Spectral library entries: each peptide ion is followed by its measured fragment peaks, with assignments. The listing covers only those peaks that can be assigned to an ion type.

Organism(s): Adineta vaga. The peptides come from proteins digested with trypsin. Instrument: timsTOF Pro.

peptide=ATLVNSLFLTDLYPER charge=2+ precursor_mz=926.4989
"401.216","41" y3
"586.321","18" b6
"681.394","29" b7-H2O
"699.409","20" b7
"792.391","48" y6
"893.440","64" y7
"1006.515","100" y8
"1153.584","87" y9
"1353.710","18" y11
"1467.749","25" y12
Estimated confidence: 99%